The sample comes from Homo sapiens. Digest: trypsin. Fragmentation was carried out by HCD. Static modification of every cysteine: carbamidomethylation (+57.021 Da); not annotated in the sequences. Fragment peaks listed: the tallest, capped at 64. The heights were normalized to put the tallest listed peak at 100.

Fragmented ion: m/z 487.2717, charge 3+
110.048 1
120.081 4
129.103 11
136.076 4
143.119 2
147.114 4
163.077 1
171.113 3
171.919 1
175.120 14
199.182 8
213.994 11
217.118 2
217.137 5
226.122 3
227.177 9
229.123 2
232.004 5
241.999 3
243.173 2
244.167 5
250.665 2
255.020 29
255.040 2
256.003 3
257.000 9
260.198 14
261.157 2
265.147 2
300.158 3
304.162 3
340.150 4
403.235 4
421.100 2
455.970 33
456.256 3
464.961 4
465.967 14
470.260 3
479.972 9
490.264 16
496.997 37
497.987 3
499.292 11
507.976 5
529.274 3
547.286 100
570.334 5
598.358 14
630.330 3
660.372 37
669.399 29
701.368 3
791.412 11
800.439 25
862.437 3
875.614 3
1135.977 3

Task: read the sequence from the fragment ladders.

Precursor: m/z 487.2717; charge: 3+; neutral mass: 1458.793 Da.

y fragments, read from the C-terminus, starting with one water and one proton (19.018):
y1 175.120: +156.102 = R
y2 304.162: +129.042 = E
y3 403.235: +99.073 = V
y4 490.264: +87.029 = S
y5 547.286: +57.022 = G
y6 660.372: +113.086 = L/I
y7 791.412: +131.040 = M
y8 862.437: +71.025 = A
Subtracting the last y ion from MH+: 597.36 = an open gap

b series, read from the N-terminus, starting from a proton (1.007):
b? 499.292: +498.285 = an open gap
b? 598.358: +99.066 = V
b? 669.399: +71.041 = A
b? 800.439: +131.040 = M

What the steps support is (498.285 Da)VAMLGSVER; they leave the rest open. I and L are not distinguished.

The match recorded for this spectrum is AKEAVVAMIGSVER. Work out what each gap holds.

The gap of 498.285 is AKEAV, calculated 498.280.
The peptide's calculated mass is 1458.786 Da.

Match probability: 99%
Marked peaks: 143.119: int AV-CO, 171.113: int AV, 175.120: y1, 265.147: y5-H2O 2+, 300.158: int EAV, 304.162: y2, 403.235: y3, 490.264: y4, 499.292: b5, 529.274: y5-H2O, 547.286: y5, 598.358: b6, 660.372: y6, 669.399: b7, 791.412: y7, 800.439: b8, 862.437: y8